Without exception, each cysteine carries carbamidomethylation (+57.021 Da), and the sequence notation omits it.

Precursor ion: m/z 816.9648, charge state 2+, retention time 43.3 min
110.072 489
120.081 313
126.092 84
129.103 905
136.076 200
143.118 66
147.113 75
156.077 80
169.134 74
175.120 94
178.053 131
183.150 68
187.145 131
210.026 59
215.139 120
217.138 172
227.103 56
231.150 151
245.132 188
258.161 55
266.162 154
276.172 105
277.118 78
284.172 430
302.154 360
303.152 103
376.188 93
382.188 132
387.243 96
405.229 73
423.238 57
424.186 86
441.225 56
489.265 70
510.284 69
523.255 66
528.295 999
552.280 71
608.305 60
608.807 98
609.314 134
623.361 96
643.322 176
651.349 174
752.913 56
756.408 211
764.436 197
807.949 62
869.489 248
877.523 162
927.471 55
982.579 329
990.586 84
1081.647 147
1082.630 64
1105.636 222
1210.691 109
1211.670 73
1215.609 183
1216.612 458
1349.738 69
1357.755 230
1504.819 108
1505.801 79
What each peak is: 147.11 y1 +K, 284.17 y2 +H, 528.30 y4 +PF, 643.32 y5 +D, 756.41 y6 +I, 869.49 y7 +L, 982.58 y8 +I, 1081.65 y9 +V, 1210.69 y10 +E, 1357.76 y11 +F, 1504.82 y12 +F, 752.91 y12^2+, 276.17 b2 +KF, 423.24 b3 +F, 552.28 b4 +E, 651.35 b5 +V, 764.44 b6 +I, 877.52 b7 +L, 990.59 b8 +I, 1105.64 b9 +D, 1349.74 b11 +PF, 129.10 y1-18, 266.16 y2-18, 510.28 y4-18, 258.16 b2-18, 405.23 b3-18, 623.36 a5, 807.95 p-18^2+, 277.12 internal FE, 376.19 internal FEV, 382.19 internal PFH, 424.19 internal FFE, 523.26 internal FFEV, 110.07 H immonium, 120.08 F immonium
Plausible peptides:
- KFFEVILIDPFHK | confident
PTMs: none; Molecular formula: C82H121N17O18; Calculated mass: 1631.9076 Da; Precursor error: +4.6 ppm; Backbone bonds with an ion: 11 of 12; Species: Homo sapiens

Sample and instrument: Sample source (organism): Homo sapiens. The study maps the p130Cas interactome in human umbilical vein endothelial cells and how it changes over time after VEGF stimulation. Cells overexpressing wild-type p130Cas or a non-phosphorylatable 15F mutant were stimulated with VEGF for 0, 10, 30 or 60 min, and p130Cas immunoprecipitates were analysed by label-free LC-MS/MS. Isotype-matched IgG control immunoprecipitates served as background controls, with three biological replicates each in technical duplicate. Experimental condition: strain: HUVEC; material: endothelial cell lysate immunoprecipitate; treatment: VEGF; time: 60 min; method: nanoLC-MS/MS Q Exactive, label-free DDA. Fragmented using HCD.